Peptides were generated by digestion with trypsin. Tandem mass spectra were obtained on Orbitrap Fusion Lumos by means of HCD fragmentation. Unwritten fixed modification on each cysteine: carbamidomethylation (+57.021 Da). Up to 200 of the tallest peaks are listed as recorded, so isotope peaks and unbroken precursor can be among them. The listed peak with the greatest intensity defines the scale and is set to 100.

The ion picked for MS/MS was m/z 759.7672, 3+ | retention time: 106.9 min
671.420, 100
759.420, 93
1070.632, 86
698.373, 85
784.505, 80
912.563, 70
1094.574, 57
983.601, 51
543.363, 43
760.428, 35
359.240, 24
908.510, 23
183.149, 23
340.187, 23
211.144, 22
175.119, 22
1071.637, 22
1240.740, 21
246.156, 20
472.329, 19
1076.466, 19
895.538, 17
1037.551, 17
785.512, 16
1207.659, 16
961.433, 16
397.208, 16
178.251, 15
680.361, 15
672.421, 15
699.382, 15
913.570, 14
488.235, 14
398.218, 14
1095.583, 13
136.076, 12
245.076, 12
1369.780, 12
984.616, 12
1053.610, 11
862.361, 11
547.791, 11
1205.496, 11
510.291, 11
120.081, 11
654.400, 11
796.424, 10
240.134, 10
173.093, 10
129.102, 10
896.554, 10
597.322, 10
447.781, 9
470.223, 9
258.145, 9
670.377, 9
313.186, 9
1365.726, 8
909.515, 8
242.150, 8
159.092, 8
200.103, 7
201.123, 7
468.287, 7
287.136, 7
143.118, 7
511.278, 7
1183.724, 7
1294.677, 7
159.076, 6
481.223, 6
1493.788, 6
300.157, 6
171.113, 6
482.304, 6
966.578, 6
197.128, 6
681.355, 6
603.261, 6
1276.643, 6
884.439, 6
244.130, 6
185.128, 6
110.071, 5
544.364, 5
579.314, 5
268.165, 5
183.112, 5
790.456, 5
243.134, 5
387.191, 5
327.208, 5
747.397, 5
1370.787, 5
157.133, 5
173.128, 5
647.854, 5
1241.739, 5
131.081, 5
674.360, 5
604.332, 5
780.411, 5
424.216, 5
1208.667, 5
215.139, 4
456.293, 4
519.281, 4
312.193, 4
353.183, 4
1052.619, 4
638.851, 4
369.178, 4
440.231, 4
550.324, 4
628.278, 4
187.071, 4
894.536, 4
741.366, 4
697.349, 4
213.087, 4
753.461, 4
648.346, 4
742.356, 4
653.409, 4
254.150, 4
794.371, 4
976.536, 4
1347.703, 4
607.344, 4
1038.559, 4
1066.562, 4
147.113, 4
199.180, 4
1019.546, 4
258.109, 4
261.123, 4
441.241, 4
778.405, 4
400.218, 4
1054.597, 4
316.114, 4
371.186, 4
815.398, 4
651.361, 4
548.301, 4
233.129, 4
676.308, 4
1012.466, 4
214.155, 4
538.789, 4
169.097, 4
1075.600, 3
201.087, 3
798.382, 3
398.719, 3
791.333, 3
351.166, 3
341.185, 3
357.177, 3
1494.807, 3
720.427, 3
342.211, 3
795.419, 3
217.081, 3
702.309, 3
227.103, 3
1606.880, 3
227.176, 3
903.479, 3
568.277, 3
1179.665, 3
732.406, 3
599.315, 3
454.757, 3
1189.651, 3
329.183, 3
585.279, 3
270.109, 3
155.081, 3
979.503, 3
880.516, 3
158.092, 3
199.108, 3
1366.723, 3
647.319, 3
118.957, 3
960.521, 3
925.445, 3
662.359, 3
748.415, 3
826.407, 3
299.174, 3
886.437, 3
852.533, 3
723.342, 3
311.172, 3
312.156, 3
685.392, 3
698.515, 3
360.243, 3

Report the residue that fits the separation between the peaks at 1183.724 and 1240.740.
Observed 57.016, residue mass 57.021, matched to glycine (G).

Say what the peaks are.
175.119 (y1 +R) | 246.156 (y2 +A) | 359.240 (y3 +L) | 472.329 (y4 +L) | 543.363 (y5 +A) | 671.420 (y6 +Q) | 784.505 (y7 +I) | 912.563 (y8 +Q) | 983.601 (y9 +A) | 1070.632 (y10 +S) | 1183.724 (y11 +L) | 1240.740 (y12 +G) | 1369.780 (y13 +E) | 685.392 (y13(2+)) | 790.456 (y15(2+) +PL) | 895.538 (y17(2+) +PL) | 258.145 (b2 +KE) | 387.191 (b3 +E) | 488.235 (b4 +T) | 698.373 (b6 +PL) | 795.419 (b7 +P) | 398.218 (b7(2+)) | 908.510 (b8 +L) | 454.757 (b8(2+)) | 1037.551 (b9 +E) | 519.281 (b9(2+)) | 1094.574 (b10 +G) | 547.791 (b10(2+)) | 1207.659 (b11 +L) | 604.332 (b11(2+)) | 647.854 (b12(2+) +S) | 1365.726 (b13 +A) | 1493.788 (b14 +Q) | 747.397 (b14(2+)) | 1606.880 (b15 +I) | 903.479 (b17(2+) +QA) | 158.092 (y1-NH3) | 342.211 (y3-NH3) | 654.400 (y6-NH3) | 966.578 (y9-NH3) | 1052.619 (y10-H2O) | 1053.610 (y10-NH3) | 240.134 (b2-H2O) | 369.178 (b3-H2O) | 470.223 (b4-H2O) | 680.361 (b6-H2O) | 778.405 (b7-NH3) | 1019.546 (b9-H2O) | 538.789 (b10-H2O(2+)) | 1189.651 (b11-H2O) | 674.360 (b13-H2O(2+)) | 670.377 (a6) | 880.516 (a8) | 1179.665 (a11) | 131.081 (int. SA-CO) | 143.118 (int. GL-CO) | 157.133 (int. AL-CO) | 159.076 (int. SA) | 171.113 (int. GL) | 173.128 (int. LS-CO) | 183.112 (int. LS-H2O) | 183.149 (int. PL-CO) | 185.128 (int. AL) | 187.071 (int. EG) | 199.108 (int. TP) | 199.180 (int. LL-CO) | 200.103 (int. AQ) | 201.123 (int. LS) | 211.144 (int. PL) | 214.155 (int. QI-CO) | 215.139 (int. LE-CO) | 227.176 (int. LL) | 242.150 (int. QI) | 243.134 (int. LE) | 287.136 (int. SAQ) | 300.157 (int. LEG) | 312.193 (int. TPL) | 313.186 (int. AQI) | 329.183 (int. GLSA) | 340.187 (int. PLE) | 397.208 (int. PLEG) | 400.218 (int. LSAQ) | 510.291 (int. PLEGL) | 550.324 (int. PLPLE) | 597.322 (int. PLEGLS) | 607.344 (int. PLPLEG) | 360.243 (y3+i) | 398.719 (b7(2+)+i) | 544.364 (y5+i) | 672.421 (y6+i) | 699.382 (b6+i) | 785.512 (y7+i) | 909.515 (b8+i) | 913.570 (y8+i) | 1038.559 (b9+i) | 1071.637 (y10+i) | 1095.583 (b10+i) | 1208.667 (b11+i) | 1241.739 (y12+i) | 1366.723 (b13+i) | 1370.787 (y13+i)

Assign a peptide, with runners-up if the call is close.
  KEETPLPLEGLSAQIQALLAR: 99%

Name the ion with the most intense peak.
The m/z 671.420 peak is y6, meaning the last 6 residues (QALLAR), charge 1+.